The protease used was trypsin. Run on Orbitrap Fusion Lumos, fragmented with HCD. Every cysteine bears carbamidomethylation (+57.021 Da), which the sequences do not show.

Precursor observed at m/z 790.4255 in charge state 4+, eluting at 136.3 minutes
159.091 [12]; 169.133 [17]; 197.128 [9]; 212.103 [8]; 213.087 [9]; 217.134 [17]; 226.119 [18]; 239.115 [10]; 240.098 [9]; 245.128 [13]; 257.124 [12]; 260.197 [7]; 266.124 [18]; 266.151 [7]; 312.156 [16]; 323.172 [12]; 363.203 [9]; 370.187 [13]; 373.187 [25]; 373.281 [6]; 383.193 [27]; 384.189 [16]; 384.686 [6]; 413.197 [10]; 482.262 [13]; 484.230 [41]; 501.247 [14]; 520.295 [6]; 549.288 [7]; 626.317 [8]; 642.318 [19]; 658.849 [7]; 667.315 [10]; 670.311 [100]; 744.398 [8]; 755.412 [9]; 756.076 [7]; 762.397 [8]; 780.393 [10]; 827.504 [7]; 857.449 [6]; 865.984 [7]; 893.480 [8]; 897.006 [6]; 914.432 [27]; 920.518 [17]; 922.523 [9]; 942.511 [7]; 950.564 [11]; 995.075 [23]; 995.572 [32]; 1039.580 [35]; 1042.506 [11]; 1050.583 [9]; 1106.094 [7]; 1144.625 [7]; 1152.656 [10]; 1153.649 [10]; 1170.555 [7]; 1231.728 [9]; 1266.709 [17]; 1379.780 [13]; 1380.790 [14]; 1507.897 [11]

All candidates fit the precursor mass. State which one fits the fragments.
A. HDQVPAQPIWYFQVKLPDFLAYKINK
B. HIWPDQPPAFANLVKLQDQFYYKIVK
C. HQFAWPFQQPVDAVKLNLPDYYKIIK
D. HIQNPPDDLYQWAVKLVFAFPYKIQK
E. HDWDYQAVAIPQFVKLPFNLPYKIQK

C
Count of matched b and y ions: 0 for A, 2 for B, 18 for C, 0 for D and 0 for E.

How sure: confident
Explained peaks: [(670.311, "b5"), (484.230, "b4"), (1039.580, "y8"), (995.572, "y17^2+ 13C"), (383.193, "internal-PVDA"), (914.432, "b7"), (373.187, "internal-PFQ"), (995.075, "y17^2+"), (642.318, "a5"), (266.124, "b2"), (226.119, "internal-QP"), (217.134, "internal-PF-CO"), (1266.709, "y10"), (169.133, "internal-PV-CO"), (384.189, "b6^2+"), (312.156, "internal-PVD"), (501.247, "internal-PFQQ"), (1380.790, "y11 13C"), (482.262, "internal-PVDAV"), (1379.780, "y11"), (245.128, "internal-PF"), (159.091, "immonium W"), (257.124, "internal-QQ"), (1507.897, "y12"), (413.197, "b3"), (1153.649, "y9 13C"), (780.393, "internal-PDYYKI"), (1152.656, "y9"), (1050.583, "y18-NH3^2+"), (213.087, "internal-PD"), (197.128, "internal-PV"), (260.197, "y2"), (827.504, "y6"), (1170.555, "b9"), (373.281, "y3"), (520.295, "y8^2+"), (897.006, "y15^2+")]